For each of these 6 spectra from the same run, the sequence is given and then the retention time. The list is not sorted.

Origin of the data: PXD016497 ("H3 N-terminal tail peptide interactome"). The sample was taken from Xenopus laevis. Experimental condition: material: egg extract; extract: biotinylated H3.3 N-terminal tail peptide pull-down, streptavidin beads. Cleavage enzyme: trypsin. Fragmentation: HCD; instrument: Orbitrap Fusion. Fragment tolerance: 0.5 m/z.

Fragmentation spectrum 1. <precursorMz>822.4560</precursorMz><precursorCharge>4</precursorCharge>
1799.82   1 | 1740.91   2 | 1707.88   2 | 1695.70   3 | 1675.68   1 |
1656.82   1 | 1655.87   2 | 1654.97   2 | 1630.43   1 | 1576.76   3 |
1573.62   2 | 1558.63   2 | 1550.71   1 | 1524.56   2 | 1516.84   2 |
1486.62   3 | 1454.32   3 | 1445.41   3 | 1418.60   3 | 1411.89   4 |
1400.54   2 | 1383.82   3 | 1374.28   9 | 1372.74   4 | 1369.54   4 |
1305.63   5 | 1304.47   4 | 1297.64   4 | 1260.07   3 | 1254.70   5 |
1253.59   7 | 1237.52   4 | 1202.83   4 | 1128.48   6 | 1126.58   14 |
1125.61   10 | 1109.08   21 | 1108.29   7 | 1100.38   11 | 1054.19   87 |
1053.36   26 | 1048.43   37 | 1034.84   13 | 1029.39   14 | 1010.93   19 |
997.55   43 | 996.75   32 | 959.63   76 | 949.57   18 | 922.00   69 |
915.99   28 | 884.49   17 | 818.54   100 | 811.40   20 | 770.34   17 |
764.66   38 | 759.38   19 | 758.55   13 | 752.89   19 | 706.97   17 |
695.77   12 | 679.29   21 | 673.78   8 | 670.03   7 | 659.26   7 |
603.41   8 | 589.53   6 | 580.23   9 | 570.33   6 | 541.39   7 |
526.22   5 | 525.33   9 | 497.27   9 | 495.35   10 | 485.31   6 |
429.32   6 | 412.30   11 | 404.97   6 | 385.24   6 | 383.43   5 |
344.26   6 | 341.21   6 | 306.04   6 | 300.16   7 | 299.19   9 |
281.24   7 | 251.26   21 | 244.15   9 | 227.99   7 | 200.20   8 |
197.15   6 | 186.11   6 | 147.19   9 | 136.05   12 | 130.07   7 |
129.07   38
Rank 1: KGIIIPERETLFNSLANHQEIINQQRPK [near certain, 99%]
Peak annotations: {"y(1)": 147.19, "y(2)": 244.15, "y(6)": 770.34, "y(8)": 996.75, "y(9)": 1125.61, "y(10)": 1253.59, "y(11)^2": 695.77, "y(12)^2": 752.89, "y(19)^2": 1126.58, "y(24)^3": 959.63, "y(26)^3": 1034.84, "b(2)": 186.11, "b(3)": 299.19, "b(4)": 412.30, "b(5)": 525.33, "b(20)^3": 764.66, "b(21)^2": 1202.83, "y(1)-H2O": 129.07, "b(3)-H2O": 281.24, "y(10)+i": 1254.70}
Elution time: 50.6 minutes

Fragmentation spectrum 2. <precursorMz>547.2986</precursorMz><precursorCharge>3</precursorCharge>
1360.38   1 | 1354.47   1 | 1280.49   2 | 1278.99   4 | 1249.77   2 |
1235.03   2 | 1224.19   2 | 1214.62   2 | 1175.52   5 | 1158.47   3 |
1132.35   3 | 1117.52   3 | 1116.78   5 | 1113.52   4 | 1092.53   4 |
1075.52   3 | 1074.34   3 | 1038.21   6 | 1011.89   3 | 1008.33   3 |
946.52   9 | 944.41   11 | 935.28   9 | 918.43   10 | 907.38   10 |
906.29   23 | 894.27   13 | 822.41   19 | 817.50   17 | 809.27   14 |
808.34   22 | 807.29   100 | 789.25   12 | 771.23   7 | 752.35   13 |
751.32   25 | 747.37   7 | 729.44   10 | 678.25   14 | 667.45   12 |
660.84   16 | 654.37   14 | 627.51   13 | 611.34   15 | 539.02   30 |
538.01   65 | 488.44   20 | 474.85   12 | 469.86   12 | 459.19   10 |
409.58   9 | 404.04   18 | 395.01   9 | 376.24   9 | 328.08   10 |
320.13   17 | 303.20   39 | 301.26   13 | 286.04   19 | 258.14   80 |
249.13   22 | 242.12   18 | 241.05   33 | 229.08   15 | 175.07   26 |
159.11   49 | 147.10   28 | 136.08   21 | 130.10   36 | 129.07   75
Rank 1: DGFVALSKAPDGHVVK [near certain, 99%]
Peak annotations: {"y(1)": 147.10, "y(6)": 654.37, "y(7)": 751.32, "y(7)^2": 376.24, "y(8)": 822.41, "y(12)^2": 611.34, "y(13)^2": 660.84, "b(3)": 320.13, "b(8)^2": 409.58, "b(12)": 1158.47, "b(15)^2": 747.37, "y(1)-H2O": 129.07, "y(2)-NH3": 229.08, "y(7)+i": 752.35}
Elution time: 33.0 minutes

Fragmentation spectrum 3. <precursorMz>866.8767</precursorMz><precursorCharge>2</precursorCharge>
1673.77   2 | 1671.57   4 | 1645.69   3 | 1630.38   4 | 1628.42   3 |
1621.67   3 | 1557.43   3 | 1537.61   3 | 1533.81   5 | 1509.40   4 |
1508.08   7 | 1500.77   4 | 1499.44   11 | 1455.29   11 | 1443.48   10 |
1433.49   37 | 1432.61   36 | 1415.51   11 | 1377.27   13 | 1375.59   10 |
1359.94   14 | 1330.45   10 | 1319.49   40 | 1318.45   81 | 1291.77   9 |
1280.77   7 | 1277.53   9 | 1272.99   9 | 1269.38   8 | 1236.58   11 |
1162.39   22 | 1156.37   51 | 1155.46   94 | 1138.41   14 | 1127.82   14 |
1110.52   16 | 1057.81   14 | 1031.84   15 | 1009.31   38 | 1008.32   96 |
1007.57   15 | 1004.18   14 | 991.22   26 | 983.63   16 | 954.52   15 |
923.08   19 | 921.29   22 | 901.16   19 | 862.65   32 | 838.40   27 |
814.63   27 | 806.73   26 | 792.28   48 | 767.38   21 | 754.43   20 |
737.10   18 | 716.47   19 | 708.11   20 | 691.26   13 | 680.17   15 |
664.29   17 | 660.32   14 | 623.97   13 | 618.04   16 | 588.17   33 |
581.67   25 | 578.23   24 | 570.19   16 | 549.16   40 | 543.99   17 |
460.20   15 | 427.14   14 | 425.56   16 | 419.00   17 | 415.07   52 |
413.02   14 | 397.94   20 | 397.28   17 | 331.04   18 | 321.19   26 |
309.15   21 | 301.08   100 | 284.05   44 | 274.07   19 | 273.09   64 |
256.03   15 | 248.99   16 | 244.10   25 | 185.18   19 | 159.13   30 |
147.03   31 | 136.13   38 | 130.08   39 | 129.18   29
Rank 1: NWNYFSENESESVK [near certain, 99%]
Peak annotations: {"y(1)": 147.03, "y(5)": 549.16, "y(7)": 792.28, "y(8)": 921.29, "y(9)": 1008.32, "y(10)": 1155.46, "y(11)": 1318.45, "y(12)": 1432.61, "b(2)": 301.08, "b(3)": 415.07, "y(10)-NH3": 1138.41, "y(12)-NH3": 1415.51, "b(2)-NH3": 284.05, "b(5)-NH3": 708.11, "a(2)": 273.09, "b(4) or y(10)^2": 578.23, "imm Y": 136.13, "imm W": 159.13, "y(9)+i": 1009.31, "y(10)+i": 1156.37, "y(11)+i": 1319.49, "y(12)+i": 1433.49}
Elution time: 47.3 minutes

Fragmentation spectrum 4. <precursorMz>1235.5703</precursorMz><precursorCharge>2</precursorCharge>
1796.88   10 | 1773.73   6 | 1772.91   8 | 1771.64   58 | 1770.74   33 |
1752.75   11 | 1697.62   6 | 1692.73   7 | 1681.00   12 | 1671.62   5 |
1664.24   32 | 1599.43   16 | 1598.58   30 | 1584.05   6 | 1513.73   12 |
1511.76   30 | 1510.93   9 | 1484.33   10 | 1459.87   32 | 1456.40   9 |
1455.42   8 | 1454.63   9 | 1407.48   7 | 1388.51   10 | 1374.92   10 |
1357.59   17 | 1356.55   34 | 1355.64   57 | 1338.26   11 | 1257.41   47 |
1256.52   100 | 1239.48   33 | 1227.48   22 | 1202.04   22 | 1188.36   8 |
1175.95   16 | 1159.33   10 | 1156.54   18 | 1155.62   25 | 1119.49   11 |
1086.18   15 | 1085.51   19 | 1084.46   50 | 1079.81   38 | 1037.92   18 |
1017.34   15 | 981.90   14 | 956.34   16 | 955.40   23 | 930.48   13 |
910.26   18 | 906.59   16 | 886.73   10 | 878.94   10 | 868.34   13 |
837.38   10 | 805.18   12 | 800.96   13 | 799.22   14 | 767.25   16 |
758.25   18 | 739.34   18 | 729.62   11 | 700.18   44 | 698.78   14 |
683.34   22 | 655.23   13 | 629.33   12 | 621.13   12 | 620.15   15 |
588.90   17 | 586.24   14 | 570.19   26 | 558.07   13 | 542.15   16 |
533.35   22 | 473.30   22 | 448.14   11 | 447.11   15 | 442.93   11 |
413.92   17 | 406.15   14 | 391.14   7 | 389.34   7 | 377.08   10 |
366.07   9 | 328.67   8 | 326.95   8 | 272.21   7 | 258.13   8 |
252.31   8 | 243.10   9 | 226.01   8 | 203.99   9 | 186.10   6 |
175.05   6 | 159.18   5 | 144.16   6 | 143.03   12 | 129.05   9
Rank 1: AADSQNIGDSGVVTAESTFSQETR [near certain, 99%]
Peak annotations: {"y(1)": 175.05, "y(4)": 533.35, "y(5)": 620.15, "y(6)": 767.25, "y(7)": 868.34, "y(8)": 955.40, "y(9)": 1084.46, "y(10)": 1155.62, "y(11)": 1256.52, "y(12)": 1355.64, "y(13)": 1454.63, "y(14)": 1511.76, "y(15)": 1598.58, "y(17)": 1770.74, "b(2)": 143.03, "b(5)": 473.30, "b(7)": 700.18, "y(11)-NH3": 1239.48, "y(17)-H2O": 1752.75, "b(4)-H2O": 326.95, "b(6)-NH3": 570.19, "b(7)-NH3": 683.34, "b(8)-H2O": 739.34, "y(8)+i": 956.34, "y(9)+i": 1085.51, "y(10)+i": 1156.54, "y(11)+i": 1257.41, "y(12)+i": 1356.55, "y(15)+i": 1599.43}
Elution time: 57.7 minutes

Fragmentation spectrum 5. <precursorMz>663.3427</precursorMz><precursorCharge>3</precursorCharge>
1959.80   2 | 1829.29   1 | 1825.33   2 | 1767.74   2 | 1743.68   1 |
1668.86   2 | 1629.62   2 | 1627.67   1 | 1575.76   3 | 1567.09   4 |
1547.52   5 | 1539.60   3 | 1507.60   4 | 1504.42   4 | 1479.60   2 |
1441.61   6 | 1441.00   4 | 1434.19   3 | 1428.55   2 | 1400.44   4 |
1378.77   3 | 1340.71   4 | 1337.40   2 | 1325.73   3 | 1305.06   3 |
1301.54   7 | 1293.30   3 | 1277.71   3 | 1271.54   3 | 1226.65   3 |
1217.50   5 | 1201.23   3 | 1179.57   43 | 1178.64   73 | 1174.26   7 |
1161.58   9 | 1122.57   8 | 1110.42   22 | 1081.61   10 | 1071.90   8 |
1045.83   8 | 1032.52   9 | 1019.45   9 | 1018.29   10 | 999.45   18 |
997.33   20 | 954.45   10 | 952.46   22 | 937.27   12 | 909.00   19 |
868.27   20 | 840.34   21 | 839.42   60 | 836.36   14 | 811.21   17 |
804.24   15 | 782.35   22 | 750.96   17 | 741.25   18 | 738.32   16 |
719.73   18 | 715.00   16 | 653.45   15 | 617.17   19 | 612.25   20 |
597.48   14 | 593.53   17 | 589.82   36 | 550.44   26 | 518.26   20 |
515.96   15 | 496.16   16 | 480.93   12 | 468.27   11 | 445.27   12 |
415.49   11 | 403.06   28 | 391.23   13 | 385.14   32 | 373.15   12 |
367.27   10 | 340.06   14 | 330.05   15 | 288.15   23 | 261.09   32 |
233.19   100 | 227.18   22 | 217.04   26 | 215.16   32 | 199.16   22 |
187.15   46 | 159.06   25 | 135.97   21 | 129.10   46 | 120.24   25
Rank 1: LFSAEDFPELGAVVQHTK [near certain, 99%]
Peak annotations: {"y(3)": 385.14, "y(5)": 612.25, "y(7)": 782.35, "y(8)": 839.42, "y(9)": 952.46, "y(10)": 1081.61, "y(11)": 1178.64, "y(11)^2": 589.82, "y(12)": 1325.73, "y(13)^3": 480.93, "b(2)": 261.09, "b(12)": 1277.71, "b(14)^2": 738.32, "y(1)-H2O": 129.10, "y(4)-NH3": 496.16, "y(11)-NH3": 1161.58, "b(3)-H2O": 330.05, "a(2)": 233.19, "a(15)": 1575.76, "y(8)+i": 840.34, "y(11)+i": 1179.57}
Elution time: 77.4 minutes

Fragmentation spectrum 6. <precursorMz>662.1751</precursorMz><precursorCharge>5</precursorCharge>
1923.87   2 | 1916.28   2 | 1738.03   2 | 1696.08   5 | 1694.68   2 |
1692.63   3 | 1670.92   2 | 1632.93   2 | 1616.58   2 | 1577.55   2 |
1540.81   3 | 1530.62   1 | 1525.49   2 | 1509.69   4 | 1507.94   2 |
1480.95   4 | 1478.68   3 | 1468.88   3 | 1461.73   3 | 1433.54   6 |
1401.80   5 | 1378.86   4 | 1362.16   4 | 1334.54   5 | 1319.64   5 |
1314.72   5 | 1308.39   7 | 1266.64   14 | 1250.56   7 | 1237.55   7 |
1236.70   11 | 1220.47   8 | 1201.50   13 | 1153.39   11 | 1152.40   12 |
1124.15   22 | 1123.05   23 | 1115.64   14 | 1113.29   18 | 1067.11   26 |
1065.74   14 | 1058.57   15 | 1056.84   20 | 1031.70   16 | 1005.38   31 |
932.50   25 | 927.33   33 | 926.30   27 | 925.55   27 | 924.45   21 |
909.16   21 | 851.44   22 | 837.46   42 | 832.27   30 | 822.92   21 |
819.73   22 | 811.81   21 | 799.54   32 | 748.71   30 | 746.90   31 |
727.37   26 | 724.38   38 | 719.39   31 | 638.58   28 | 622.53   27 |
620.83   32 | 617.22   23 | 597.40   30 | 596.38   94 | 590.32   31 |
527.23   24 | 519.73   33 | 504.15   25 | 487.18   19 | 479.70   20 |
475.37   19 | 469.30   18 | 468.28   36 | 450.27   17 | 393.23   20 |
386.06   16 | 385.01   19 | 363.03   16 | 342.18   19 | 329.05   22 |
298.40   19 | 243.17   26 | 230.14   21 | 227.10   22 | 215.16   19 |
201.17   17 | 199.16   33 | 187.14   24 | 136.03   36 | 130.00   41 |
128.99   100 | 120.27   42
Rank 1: IGILHENFQTLKLEDTFEDIIIKPPVRK [near certain, 98%]
Peak annotations: {"y(5)": 596.38, "y(6)": 724.38, "y(7)": 837.46, "y(10)^2": 590.32, "y(14)": 1670.92, "y(16)^3": 638.58, "b(4)^2": 199.16, "b(8)": 924.45, "b(9)^2": 527.23, "b(11)": 1266.64, "b(13)": 1507.94, "b(16)^2": 927.33, "b(19)^2": 1123.05, "b(19)^3": 748.71, "y(1)-H2O": 128.99, "y(8)-H2O": 932.50, "imm F": 120.27, "y(5)+i": 597.40}
Elution time: 80.3 minutes